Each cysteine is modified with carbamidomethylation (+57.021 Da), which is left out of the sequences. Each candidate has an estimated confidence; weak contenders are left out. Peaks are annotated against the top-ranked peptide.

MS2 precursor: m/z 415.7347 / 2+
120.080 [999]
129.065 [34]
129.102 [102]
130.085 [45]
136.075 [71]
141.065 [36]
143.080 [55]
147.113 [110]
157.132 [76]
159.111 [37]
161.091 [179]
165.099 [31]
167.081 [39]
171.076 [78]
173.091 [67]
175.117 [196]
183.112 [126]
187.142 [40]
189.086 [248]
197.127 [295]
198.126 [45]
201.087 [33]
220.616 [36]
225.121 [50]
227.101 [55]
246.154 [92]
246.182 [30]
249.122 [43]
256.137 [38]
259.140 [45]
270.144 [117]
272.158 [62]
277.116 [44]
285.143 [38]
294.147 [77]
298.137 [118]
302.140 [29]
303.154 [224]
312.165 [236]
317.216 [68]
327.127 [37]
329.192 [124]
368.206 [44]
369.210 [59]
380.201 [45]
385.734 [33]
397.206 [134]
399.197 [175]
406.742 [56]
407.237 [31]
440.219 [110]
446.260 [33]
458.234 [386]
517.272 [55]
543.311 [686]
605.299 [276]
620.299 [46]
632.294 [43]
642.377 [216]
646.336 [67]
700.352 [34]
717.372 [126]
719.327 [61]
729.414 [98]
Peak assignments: 147.113 y1 +K, 246.182 y2 +V, 317.216 y3 +A, 446.260 y4 +E, 543.311 y5 +P, 272.158 y5^2, 642.377 y6 +V, 729.414 y7 +S, 189.086 b2 +TS, 129.102 y1-H2O, 130.085 y1-NH3, 171.076 b2-H2O, 270.144 b3-H2O, 161.091 a2, 298.137 internal-PEA, 397.206 internal-VPEA
Best candidate: TSVPEAVK [secure, 99%]
Bond coverage: 7 of 7 | Source protein: THO complex subunit 7 homolog (thoc-7, Q9U3S3) | Protein positions: 40-47 | Taxon: Caenorhabditis elegans | Measured neutral mass: 829.455 Da | Residues the ladder does not order: none

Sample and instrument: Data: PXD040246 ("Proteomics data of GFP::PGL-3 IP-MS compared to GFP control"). This sample is of Caenorhabditis elegans origin. Experimental condition: material: embryos; treatment: heat stress (26 °C); extract: GFP-Trap immunoprecipitation. Protein digestion was performed with trypsin. Precursors were fragmented using HCD; instrument: Orbitrap Exploris 480.